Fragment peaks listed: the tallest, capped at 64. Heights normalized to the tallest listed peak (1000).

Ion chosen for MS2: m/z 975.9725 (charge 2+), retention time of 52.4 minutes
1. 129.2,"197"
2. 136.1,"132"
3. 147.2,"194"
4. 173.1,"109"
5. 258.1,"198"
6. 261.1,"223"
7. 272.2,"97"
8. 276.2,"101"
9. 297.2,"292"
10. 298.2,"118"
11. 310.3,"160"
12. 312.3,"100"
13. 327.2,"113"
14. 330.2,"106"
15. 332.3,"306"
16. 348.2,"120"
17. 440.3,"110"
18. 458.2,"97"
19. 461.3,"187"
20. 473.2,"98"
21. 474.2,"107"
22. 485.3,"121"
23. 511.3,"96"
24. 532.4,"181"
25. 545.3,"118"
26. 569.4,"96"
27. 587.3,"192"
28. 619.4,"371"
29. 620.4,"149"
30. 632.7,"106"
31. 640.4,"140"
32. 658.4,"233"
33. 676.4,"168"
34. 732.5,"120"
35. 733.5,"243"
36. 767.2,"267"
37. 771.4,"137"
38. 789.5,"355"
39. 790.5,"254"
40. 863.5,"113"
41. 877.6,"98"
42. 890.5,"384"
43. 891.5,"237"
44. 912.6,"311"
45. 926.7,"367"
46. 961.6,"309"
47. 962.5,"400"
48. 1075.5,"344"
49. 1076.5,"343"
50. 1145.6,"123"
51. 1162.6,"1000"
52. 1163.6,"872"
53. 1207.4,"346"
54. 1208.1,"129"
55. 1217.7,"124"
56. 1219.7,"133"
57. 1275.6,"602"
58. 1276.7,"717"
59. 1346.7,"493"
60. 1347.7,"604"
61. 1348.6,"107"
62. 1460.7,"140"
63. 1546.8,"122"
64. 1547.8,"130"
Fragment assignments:
147.2,y1
332.3,y4
461.3,y5
532.4,y6
619.4,y7
732.5,y8
890.5,y10
961.6,y11
1075.5,y12
1162.6,y13
1275.6,y14
1346.7,y15
1546.8,y17
276.2,b3
676.4,b7
1219.7,b13
129.2,y1-H2O
258.1,b3-H2O
474.2,b5-H2O
587.3,b6-H2O
658.4,b7-H2O
771.4,b8-H2O or y9-H2O
789.5,y9 or b8
1145.6,y13-NH3 or b12-NH3
620.4,y7 isotope
891.5,y10 isotope
1163.6,y13 isotope
1547.8,y17 isotope
Candidate: GSMESLALSNATGLSAEGGAK [very high, 99%]
Mods: none
Molecular formula: C79H135N23O32S
Calculated mass: 1949.9364 Da
Bonds covered: 14 of 20
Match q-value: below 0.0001
From protein: Prickle-like protein 2 (Prickle2, Q80Y24)
Precursor neutral mass: 1949.930 Da
Order not fixed by the main ion series: G1-M3, S5-L6, T12-G13, G18-A20

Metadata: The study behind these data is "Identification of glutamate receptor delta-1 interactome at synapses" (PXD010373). Species: Mus musculus. Sample conditions: strain: Swiss; material: brain synaptic membrane fraction; time: postnatal day 15; extract: immunoprecipitation, on-bead tryptic digest. Digestion protease: trypsin. Instrument: Orbitrap Fusion Lumos, HCD. Fragment masses are of low resolution, good to about 0.5 m/z.